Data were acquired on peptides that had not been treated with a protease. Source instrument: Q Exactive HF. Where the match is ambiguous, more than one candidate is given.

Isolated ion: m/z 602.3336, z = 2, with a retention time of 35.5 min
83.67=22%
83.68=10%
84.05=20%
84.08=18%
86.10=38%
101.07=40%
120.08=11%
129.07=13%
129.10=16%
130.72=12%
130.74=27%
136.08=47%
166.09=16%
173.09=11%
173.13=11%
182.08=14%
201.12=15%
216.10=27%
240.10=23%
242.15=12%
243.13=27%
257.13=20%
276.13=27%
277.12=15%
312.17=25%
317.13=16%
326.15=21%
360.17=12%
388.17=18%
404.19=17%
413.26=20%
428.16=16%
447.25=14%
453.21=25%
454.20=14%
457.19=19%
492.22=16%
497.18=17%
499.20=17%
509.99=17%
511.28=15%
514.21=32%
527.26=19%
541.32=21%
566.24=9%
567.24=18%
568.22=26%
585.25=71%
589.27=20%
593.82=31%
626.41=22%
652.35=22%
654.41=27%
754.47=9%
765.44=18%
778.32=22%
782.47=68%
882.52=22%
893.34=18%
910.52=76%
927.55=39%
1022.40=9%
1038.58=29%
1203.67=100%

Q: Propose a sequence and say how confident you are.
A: RQKQLQQQF
Certainty: almost certain, 99%
Next best: none close

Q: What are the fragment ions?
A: 84.05 (Imm-Q-NH3); 84.08 (Imm-K-NH3); 86.10 (Imm-L/I); 101.07 (Imm-Q); 120.08 (Imm-F); 166.09 (y1); 276.13 (y2-H2O); 277.12 (y2-NH3); 404.19 (y3-H2O); 413.26 (b3); 447.25 (b7-NH3^2+); 511.28 (b8-NH3^2+); 541.32 (b4); 593.82 (prec-NH3^2+); 626.41 (a5); 654.41 (b5); 754.47 (a6); 765.44 (b6-NH3); 782.47 (b6); 882.52 (a7); 910.52 (b7); 1038.58 (b8)

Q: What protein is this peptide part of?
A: DNA repair protein RAD52 homolog (RAD52, P43351), residues 260 to 268.

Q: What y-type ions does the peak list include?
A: y1.

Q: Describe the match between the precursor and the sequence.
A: Calc. m/z 602.3333, error +0.5 ppm.

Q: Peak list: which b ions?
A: b3, b4, b5, b6, b7 and b8.